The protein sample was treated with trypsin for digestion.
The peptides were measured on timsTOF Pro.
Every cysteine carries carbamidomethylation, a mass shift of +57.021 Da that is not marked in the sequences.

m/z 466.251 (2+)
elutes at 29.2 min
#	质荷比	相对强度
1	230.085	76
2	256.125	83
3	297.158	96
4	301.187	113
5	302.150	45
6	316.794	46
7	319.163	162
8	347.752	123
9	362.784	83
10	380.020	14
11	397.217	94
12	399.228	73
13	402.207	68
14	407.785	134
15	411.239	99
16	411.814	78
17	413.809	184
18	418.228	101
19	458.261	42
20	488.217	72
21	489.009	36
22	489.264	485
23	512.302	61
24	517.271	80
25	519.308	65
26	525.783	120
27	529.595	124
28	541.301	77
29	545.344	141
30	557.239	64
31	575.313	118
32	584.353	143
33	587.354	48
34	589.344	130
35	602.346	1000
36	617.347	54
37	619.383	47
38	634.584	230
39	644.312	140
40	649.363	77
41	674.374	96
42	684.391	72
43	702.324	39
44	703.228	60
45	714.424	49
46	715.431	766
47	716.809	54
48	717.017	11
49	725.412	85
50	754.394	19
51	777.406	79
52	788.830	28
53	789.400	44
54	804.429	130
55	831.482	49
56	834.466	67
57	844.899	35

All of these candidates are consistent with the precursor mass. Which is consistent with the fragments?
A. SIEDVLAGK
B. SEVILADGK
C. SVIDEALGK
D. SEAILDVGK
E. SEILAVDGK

Final answer: E, SEILAVDGK.

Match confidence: 0.99
Explained peaks: 319.163 = y3, 418.228 = y4, 489.264 = y5, 602.346 = y6, 715.431 = y7